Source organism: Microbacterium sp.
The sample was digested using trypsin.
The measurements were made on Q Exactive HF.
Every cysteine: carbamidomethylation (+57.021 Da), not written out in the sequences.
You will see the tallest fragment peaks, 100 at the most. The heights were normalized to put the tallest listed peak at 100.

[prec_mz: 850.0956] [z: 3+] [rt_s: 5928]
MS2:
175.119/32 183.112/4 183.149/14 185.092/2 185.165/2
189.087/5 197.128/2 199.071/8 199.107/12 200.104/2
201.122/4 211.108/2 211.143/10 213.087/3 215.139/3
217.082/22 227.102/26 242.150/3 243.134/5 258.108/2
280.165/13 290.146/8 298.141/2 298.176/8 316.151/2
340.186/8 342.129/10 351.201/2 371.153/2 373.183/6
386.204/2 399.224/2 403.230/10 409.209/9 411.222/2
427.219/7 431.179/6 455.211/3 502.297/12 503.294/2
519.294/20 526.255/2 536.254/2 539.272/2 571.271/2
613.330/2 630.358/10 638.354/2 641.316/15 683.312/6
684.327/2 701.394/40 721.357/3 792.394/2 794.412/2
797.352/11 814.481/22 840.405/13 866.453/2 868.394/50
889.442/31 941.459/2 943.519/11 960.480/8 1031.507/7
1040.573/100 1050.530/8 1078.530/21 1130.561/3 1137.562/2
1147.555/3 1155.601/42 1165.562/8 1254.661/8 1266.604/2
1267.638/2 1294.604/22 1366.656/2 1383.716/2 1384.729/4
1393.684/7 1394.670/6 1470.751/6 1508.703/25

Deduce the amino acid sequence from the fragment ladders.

For the precursor at m/z 850.0956 in charge state 3+, the neutral mass is 2547.265 Da.

y series from the C-terminal end, starting value H2O + H+ (19.018):
y1 175.119: +156.101 = R
y2 290.146: +115.027 = D
y3 403.230: +113.084 = L/I
y4 502.297: +99.067 = V
y5 630.358: +128.061 = Q
y6 701.394: +71.036 = A
y7 814.481: +113.087 = L/I
y8 943.519: +129.038 = E
y9 1040.573: +97.054 = P
y10 1155.601: +115.028 = D
y11 1254.661: +99.060 = V
y12 1383.716: +129.055 = E
y13 1470.751: +87.035 = S
Last y ion to MH+: 1077.52 = an unread stretch

The b ions, taken from the N-terminus, build up from a proton (1.007):
b2 217.082: +216.075 = possibly D + T, or E + S
b3 373.183: +156.101 = R
b4 536.254: +163.071 = Y
b5 683.312: +147.058 = F
b6 797.352: +114.040 = N
b7 868.394: +71.042 = A
b9 1078.530: +210.136 = possibly L/I + P
b10 1165.562: +87.032 = S
b11 1294.604: +129.042 = E
b12 1393.684: +99.080 = V
b13 1508.703: +115.019 = D

What the steps support is {216.075}RYFNA{210.136}SEVDPELAQVLDR; they leave the rest open. Each L may be isoleucine.

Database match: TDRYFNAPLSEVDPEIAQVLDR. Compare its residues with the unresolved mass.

Gap 216.075 -> TD (216.075)
Gap 210.136 -> PL (210.137)
Its calculated mass is 2547.261 Da, and the precursor gives 2547.265.

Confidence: 99%
Peaks accounted for: 175.119 (y1) | 290.146 (y2) | 403.230 (y3) | 502.297 (y4) | 630.358 (y5) | 701.394 (y6) | 351.201 (y6²⁺) | 814.481 (y7) | 943.519 (y8) | 1040.573 (y9) | 1155.601 (y10) | 1254.661 (y11) | 1383.716 (y12) | 1470.751 (y13) | 217.082 (b2) | 373.183 (b3) | 536.254 (b4) | 683.312 (b5) | 797.352 (b6) | 868.394 (b7) | 1078.530 (b9) | 1165.562 (b10) | 1294.604 (b11) | 1393.684 (b12) | 1508.703 (b13) | 386.204 (y3-NH3) | 613.330 (y5-NH3) | 399.224 (y7-NH3²⁺) | 199.071 (b2-H2O) | 1147.555 (b10-H2O) | 189.087 (a2) | 840.405 (a7) | 1050.530 (a9) | 1137.562 (a10) | 1266.604 (a11) | 183.112 (internal-LS-H2O) | 183.149 (internal-PL-CO) | 185.092 (internal-DP-CO) | 199.107 (internal-PE-CO) | 200.104 (internal-AQ) | 201.122 (internal-LS) | 211.143 (internal-PL) | 213.087 (internal-DP) | 215.139 (internal-EI-CO) | 227.102 (internal-PE) | 243.134 (internal-EI) | 280.165 (internal-PLS-H2O) | 298.141 (internal-SEV-H2O) | 298.176 (internal-PLS) | 316.151 (internal-SEV) | 340.186 (internal-PEI) | 342.129 (internal-DPE) | 411.222 (internal-PEIA) | 427.219 (internal-PLSE) | 431.179 (internal-SEVD) | 455.211 (internal-DPEI) | 638.354 (internal-PEIAQV) | 641.316 (internal-PLSEVD)
Further peaks fit a co-eluting peptide: GALEEAGALEYTTIVAAPASDPAGFK (3+, m/z 850.43): 242.150 (b3) | 519.294 (y5) | 571.271 (b6) | 721.357 (y7) | 792.394 (y8) | 889.442 (y9) | 941.459 (b10) | 960.480 (y10)